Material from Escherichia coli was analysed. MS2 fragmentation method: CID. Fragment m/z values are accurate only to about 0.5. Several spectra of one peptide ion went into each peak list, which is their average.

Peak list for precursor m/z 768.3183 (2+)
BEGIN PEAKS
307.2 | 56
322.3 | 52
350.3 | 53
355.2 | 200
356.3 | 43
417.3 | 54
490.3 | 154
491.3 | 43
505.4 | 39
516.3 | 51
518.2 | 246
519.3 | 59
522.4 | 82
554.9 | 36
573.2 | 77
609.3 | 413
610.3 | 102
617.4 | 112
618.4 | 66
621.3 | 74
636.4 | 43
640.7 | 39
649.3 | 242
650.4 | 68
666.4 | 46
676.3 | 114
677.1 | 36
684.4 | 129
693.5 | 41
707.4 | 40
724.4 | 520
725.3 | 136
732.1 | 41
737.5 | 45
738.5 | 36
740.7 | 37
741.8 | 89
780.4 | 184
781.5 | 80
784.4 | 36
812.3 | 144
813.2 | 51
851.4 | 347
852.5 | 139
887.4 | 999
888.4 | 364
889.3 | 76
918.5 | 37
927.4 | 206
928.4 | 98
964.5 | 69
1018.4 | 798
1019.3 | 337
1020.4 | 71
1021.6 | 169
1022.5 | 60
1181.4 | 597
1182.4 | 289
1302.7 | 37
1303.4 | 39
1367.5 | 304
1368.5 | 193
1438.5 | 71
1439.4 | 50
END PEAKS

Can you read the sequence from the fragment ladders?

From precursor m/z 768.3183 and charge 2+, the neutral mass comes to 1534.622 Da.

y ladder (C-terminus first), start = water + proton (19.018):
y? 522.4: +503.4 = an unresolved gap
y? 609.3: +86.9 = S
y? 724.4: +115.1 = D
y? 887.4: +163.0 = Y
y? 1018.4: +131.0 = M
y? 1181.4: +163.0 = Y
y? 1367.5: +186.1 = W
y? 1438.5: +71.0 = A
Last y -> MH+ (whole peptide): 97.1 = P

The b series goes from the N-terminus, and its starting value is a proton (1.007):
b? 355.2: +354.2 = an unresolved gap
b? 518.2: +163.0 = Y
b? 649.3: +131.1 = M
b? 812.3: +163.0 = Y
b? 927.4: +115.1 = D

Partial sequence: PAWYMYDS[503.4].

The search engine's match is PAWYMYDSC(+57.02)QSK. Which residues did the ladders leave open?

503.4 = C(+57.02)QSK (calculated 503.216)
Total: 1534.622 Da calculated, 1534.622 Da from the precursor.

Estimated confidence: 0.99
Ions assigned: 522.4: y4, 609.3: y5, 724.4: y6, 887.4: y7, 1018.4: y8, 1181.4: y9, 1367.5: y10, 684.4: y10++, 1438.5: y11, 355.2: b3, 518.2: b4, 649.3: b5, 812.3: b6, 927.4: b7, 490.3: a4, 621.3: a5, 784.4: a6, 356.3: b3 M+1, 519.3: b4 M+1, 610.3: y5 M+1, 650.4: b5 M+1, 725.3: y6 M+1, 813.2: b6 M+1, 888.4: y7 M+1, 928.4: b7 M+1, 1019.3: y8 M+1, 1182.4: y9 M+1, 1368.5: y10 M+1, 1439.4: y11 M+1